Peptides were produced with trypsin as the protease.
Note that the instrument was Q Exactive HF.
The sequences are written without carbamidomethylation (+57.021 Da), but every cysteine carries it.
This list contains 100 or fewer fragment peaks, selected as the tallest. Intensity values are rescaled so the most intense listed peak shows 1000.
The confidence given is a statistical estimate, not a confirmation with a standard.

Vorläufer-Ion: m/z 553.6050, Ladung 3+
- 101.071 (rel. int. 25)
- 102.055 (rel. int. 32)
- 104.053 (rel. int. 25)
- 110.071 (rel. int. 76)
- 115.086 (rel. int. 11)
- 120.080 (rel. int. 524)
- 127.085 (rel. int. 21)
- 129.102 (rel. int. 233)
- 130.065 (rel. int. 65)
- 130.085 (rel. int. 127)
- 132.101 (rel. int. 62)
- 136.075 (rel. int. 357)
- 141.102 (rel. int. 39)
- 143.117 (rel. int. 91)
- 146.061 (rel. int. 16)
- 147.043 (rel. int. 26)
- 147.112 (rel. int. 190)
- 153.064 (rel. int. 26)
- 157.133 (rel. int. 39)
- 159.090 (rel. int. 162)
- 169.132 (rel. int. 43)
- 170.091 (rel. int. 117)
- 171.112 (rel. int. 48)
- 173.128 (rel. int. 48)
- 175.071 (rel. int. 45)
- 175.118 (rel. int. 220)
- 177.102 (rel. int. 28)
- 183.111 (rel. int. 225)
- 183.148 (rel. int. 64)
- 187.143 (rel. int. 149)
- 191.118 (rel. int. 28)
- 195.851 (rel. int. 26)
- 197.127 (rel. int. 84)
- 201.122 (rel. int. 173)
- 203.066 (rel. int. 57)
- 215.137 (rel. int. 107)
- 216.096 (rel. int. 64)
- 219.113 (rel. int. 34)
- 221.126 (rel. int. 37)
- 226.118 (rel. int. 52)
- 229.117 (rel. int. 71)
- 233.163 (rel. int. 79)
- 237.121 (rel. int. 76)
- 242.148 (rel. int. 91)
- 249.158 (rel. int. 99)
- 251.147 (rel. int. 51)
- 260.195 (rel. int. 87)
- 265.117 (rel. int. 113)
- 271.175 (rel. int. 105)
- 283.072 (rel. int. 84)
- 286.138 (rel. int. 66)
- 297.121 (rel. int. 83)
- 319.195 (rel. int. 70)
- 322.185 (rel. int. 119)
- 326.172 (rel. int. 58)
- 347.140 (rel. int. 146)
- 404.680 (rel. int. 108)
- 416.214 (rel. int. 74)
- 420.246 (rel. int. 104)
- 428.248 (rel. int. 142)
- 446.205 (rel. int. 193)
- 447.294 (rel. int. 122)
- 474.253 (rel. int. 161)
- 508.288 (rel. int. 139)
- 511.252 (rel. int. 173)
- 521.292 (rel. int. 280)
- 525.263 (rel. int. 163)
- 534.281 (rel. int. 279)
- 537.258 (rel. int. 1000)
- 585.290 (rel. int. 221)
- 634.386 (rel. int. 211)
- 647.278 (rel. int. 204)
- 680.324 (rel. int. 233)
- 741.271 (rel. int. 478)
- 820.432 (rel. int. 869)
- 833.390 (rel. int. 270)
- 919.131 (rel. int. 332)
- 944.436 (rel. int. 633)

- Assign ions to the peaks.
  y1 147.112 | y3 319.195 | y4 420.246 | y5 521.292 | y6 634.386 | y8 820.432 | b2 216.096 | b3 347.140 | b4 446.205 | y1-H2O 129.102 | y1-NH3 130.085 | y2-NH3 201.122 | E immonium 102.055 | M immonium 104.053 | F immonium 120.080

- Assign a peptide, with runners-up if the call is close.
  TNMVM(+15.99)VFGEITTTAK
Reliability: 99%

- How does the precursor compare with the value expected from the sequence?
  Theory gives m/z 553.6091; the error is then -7.4 ppm.

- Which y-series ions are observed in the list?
  y1, y3, y4, y5, y6 and y8.

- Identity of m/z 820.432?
  The peak at m/z 820.432 is the ion y8, which here means the last 8 residues (GEITTTAK), charge 1+.

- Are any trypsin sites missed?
  No missed sites.